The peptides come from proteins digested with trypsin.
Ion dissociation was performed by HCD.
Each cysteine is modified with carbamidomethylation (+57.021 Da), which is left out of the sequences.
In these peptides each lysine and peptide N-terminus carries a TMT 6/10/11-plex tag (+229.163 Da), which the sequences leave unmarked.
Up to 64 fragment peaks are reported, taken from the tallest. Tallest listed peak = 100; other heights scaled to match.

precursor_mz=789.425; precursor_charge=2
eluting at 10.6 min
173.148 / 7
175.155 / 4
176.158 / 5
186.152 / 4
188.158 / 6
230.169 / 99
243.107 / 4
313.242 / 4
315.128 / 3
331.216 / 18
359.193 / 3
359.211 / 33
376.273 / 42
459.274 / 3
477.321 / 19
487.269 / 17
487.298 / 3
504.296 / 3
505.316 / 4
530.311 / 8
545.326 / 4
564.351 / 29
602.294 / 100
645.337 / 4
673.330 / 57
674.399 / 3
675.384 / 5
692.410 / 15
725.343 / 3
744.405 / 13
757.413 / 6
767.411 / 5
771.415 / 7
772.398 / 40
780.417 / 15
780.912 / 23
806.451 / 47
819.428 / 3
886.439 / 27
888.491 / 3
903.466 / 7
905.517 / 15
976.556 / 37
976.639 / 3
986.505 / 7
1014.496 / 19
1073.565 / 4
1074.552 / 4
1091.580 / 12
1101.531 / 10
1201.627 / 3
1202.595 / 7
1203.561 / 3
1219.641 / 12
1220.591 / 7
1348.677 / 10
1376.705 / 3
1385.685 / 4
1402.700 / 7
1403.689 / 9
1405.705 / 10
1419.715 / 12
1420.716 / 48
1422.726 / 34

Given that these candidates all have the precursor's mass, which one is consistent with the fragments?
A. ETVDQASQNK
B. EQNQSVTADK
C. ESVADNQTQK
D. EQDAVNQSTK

Which one? D, EQDAVNQSTK. Matched b and y ions by option: 4 for A, 6 for B, 4 for C and 17 for D.

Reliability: confident
Matched peaks: 376.273 = y1, 477.321 = y2, 564.351 = y3, 692.410 = y4, 806.451 = y5, 905.517 = y6, 976.556 = y7, 1091.580 = y8, 1219.641 = y9, 359.211 = b1, 487.269 = b2, 602.294 = b3, 673.330 = b4, 772.398 = b5, 886.439 = b6, 1014.496 = b7, 1101.531 = b8, 674.399 = y4-H2O, 675.384 = y4-NH3, 888.491 = y6-NH3, 1073.565 = y8-H2O, 1074.552 = y8-NH3, 1201.627 = y9-H2O, 331.216 = a1, 459.274 = a2, 645.337 = a4, 744.405 = a5, 986.505 = a7, 780.417 = p-H2O 2+, 780.912 = p-NH3 2+, 243.107 = int(NQ), 315.128 = int(QDA), 230.169 = cleaved tag